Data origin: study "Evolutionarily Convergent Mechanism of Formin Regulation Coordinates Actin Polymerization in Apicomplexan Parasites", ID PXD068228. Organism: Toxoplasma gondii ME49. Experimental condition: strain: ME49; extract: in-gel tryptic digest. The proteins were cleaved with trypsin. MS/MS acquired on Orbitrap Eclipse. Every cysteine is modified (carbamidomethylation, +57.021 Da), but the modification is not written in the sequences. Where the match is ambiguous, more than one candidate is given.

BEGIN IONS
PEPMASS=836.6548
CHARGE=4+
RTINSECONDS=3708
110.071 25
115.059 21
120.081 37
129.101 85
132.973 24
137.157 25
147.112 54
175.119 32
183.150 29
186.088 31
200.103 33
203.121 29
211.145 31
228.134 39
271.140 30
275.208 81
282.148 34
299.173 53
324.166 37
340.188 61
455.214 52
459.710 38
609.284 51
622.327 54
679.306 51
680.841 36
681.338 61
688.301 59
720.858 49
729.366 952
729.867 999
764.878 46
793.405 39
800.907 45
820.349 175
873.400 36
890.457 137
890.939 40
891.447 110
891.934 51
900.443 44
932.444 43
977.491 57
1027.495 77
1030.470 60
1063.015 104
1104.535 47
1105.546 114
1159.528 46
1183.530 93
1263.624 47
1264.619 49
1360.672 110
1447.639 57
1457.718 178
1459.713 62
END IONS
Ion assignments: 147.112 y1 | 275.208 y2 | 793.405 y8 | 890.457 y9 | 977.491 y10 | 1105.546 y12 | 1263.624 y14 | 1360.672 y15 | 680.841 y15(2+) | 1457.718 y16 | 729.366 y16(2+) | 764.878 y17(2+) | 186.088 b2 | 820.349 b7 | 1030.470 b9 | 1159.528 b10 | 688.301 b12(2+) | 129.101 y1-H2O | 720.858 y16-NH3(2+) | 890.939 y20-H2O(2+) | 891.447 y20-NH3(2+) | 679.306 b12-H2O(2+) | 183.150 internal-PL-CO | 200.103 internal-QA | 211.145 internal-PL | 228.134 internal-VQ | 271.140 internal-QAA | 299.173 internal-AVQ | 340.188 internal-PLE | 455.214 internal-PLED | 120.081 imm. F | 681.338 y15(2+) 13C | 729.867 y16(2+) 13C | 1264.619 y14 13C
Top candidate: GQEKDDFPLEDTAVQAAAPPSAGASPSASSADKK (prob. 0.90)
Modified residues: none
Chemical formula: C141H223N39O55
Theoretical neutral mass: 3342.5852 Da
Explained intensity: 80%
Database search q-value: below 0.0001
Protein: RNA pseudouridine synthase superfamily protein (TGME49_306660, S8EVM2)
Order not fixed by the main ion series: G1-Q2, E3-F7, P8-L9, D11-T12, A13-A17, S21-A22, G23-A24, S27-D32